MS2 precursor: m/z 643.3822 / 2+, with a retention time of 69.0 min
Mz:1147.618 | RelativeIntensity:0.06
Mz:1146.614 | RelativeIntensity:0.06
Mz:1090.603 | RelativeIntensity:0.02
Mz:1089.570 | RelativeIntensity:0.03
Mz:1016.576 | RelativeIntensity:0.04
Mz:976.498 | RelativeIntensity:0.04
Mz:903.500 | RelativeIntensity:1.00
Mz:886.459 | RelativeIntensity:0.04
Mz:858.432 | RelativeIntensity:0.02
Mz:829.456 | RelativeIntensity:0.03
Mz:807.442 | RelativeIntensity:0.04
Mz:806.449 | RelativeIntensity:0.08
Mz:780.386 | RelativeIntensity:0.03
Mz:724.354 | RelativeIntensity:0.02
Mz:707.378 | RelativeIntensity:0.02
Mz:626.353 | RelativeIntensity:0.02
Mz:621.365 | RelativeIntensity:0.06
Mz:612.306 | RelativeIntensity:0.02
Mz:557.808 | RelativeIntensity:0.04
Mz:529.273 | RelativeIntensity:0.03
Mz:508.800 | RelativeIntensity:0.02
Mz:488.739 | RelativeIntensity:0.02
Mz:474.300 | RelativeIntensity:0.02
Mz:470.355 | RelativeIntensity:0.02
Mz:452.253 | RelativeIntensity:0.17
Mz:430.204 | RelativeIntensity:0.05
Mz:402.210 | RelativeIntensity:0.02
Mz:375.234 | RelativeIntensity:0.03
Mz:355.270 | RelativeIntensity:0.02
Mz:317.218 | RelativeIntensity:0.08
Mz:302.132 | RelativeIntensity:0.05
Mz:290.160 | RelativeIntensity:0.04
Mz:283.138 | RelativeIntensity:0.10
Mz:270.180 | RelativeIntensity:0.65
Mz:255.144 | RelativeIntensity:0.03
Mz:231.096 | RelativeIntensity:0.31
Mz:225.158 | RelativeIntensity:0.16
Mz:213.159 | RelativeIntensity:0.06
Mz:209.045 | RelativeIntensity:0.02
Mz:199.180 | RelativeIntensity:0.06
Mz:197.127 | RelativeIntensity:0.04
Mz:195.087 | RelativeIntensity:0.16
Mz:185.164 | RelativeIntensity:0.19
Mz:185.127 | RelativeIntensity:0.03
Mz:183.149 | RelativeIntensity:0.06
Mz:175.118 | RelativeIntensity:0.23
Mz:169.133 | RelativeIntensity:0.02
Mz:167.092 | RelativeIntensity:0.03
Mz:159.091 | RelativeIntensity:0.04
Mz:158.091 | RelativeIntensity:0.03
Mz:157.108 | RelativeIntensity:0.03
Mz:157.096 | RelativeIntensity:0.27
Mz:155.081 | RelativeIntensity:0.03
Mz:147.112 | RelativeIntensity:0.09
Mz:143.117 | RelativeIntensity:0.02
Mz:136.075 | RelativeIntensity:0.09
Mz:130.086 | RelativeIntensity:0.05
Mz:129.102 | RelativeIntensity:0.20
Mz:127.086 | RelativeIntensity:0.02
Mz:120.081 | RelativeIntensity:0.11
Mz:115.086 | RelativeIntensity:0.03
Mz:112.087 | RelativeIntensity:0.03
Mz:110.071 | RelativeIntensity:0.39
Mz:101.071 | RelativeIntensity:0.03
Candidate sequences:
- GVLLPGQFVTVR	99%
Precursor error: -4.3 ppm
Intensity explained: 59%
Cleavages seen: 8 of 11
Protein match: RND efflux system, membrane fusion protein (NITMOv2_0024, A0A0K2G6A9)
Residues: 290-301
Precursor neutral mass: 1284.750 Da
Termini: one end was not made by the enzyme
Peaks accounted for: 903.500 = y8, 270.180 = b3, 157.096 = b2, 175.118 = y1, 129.102 = a2, 185.164 = internal-VL-CO, 452.253 = y8^2+, 120.081 = imm(F), 283.138 = internal-PGQ, 806.449 = y7, 213.159 = internal-VL, 621.365 = y5, 430.204 = internal-PGQF, 1016.576 = y9, 158.091 = y1-NH3, 101.071 = imm(Q), 157.108 = y1-H2O, 375.234 = y3, 529.273 = internal-PGQFV, 112.087 = imm(R-NH3), 155.081 = internal-PG, 474.300 = y4, 508.800 = y9^2+, 127.086 = internal-PG-CO

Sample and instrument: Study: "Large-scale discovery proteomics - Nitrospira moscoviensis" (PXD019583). The origin of the sample is Nitrospira moscoviensis. The sample: run type: fraction series; strain: M-1; genome: NZ_CP011801.1; material: cells; medium: NOB mineral salts medium with nitrite; setting: membrane bioreactor, steady state; extract: soluble protein fraction, high pH reversed-phase fractionated; fraction: high pH fraction 8. Protease: trypsin. MS/MS acquired on Q Exactive.